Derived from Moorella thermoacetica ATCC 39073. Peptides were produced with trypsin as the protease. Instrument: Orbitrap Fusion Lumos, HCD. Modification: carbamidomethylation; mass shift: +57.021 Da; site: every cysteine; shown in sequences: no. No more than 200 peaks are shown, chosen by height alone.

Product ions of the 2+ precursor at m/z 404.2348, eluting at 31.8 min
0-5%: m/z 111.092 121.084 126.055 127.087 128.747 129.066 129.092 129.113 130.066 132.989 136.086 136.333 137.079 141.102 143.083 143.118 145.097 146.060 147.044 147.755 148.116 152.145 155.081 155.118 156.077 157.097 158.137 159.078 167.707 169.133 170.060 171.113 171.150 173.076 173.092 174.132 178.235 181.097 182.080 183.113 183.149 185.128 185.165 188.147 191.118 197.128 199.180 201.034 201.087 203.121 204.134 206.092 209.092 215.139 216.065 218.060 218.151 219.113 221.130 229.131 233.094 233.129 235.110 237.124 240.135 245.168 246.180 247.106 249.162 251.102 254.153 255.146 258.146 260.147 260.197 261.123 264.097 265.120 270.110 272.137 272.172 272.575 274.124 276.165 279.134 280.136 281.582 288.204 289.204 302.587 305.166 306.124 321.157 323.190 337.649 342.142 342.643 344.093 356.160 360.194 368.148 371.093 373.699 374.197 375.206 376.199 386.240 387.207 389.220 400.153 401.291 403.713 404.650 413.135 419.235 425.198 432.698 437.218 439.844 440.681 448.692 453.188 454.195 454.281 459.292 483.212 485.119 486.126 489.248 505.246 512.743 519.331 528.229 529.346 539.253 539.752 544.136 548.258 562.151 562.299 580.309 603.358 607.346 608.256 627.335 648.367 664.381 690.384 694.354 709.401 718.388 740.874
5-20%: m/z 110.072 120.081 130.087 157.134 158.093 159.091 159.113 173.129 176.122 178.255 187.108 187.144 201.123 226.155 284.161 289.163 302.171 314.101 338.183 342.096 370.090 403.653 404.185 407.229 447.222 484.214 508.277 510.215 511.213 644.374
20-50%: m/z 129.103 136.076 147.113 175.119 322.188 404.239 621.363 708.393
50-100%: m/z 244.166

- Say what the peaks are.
  147.113 = y1 +K, 244.166 = y2 +P, 407.229 = y3 +Y, 508.277 = y4 +T, 621.363 = y5 +L, 708.393 = y6 +S, 187.108 = b2 +VS, 129.103 = y1-H2O, 130.087 = y1-NH3, 226.155 = y2-H2O, 389.220 = y3-H2O, 690.384 = y6-H2O, 159.113 = a2, 284.161 = internal SLT-H2O, 302.171 = internal SLT, 136.076 = Y immonium, 137.079 = Y immonium 13C, 148.116 = y1 13C, 245.168 = y2 13C, 709.401 = y6 13C

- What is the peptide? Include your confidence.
  VSLTYPK
Match confidence: 99%

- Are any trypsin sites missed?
  No site was missed.

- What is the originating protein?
  Uncharacterized protein (Moth_0321, Q2RLN4), residues 562 to 568 (not unique: other genes encoding it, 1).

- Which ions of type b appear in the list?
  b2.